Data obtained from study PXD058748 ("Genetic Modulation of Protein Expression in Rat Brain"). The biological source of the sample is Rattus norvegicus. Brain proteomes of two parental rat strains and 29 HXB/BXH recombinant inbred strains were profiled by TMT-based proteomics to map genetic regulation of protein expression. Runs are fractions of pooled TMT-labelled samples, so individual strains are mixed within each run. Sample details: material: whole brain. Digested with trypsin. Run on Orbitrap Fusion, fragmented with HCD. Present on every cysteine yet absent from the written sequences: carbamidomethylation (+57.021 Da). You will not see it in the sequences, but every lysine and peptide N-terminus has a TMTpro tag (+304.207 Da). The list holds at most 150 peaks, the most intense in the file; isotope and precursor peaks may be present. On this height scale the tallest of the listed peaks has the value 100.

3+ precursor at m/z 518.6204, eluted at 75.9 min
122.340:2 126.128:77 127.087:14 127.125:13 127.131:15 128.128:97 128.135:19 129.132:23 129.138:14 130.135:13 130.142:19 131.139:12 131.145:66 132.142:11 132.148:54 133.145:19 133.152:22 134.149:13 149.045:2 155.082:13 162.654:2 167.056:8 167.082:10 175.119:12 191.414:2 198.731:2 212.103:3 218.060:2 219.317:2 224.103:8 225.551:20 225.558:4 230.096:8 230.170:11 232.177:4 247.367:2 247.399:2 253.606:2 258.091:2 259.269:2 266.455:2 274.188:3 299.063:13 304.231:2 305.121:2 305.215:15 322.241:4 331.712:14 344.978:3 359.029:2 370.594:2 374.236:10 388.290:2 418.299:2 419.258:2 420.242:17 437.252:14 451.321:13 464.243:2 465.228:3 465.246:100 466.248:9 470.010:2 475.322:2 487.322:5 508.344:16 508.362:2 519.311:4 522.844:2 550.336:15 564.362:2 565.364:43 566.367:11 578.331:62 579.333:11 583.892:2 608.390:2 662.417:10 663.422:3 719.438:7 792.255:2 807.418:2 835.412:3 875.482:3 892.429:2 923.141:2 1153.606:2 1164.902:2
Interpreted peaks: 451.321 (y1 +K) | 508.344 (y2 +G) | 565.364 (y3 +G) | 662.417 (y4 +P) | 331.712 (y4^2) | 719.438 (y5 +G) | 465.246 (b1 +C) | 578.331 (b2 +L) | 835.412 (b4 +PC) | 892.429 (b5 +G) | 437.252 (a1) | 550.336 (a2) | 807.418 (a4) | 127.087 (internal-GP-CO) | 155.082 (internal-GP) | 212.103 (internal-GPG) | 218.060 (internal-CG) | 230.096 (internal-PC-CO) | 258.091 (internal-PC) | 305.215 (cleaved tag) | 126.128 (reporter) | 127.125 (reporter) | 127.131 (reporter) | 128.128 (reporter) | 128.135 (reporter) | 129.132 (reporter) | 129.138 (reporter) | 130.135 (reporter) | 130.142 (reporter) | 131.139 (reporter) | 131.145 (reporter) | 132.142 (reporter) | 132.148 (reporter) | 133.145 (reporter) | 133.152 (reporter) | 134.149 (reporter) | 466.248 (b1+i) | 566.367 (y3+i) | 579.333 (b2+i) | 663.422 (y4+i)
Top hit: CLPCGPGGK [0.99]
Elemental formula: C54[13C]14H114N14[15N]4O18S2
Error: +2.7 ppm
Explained intensity: 82%
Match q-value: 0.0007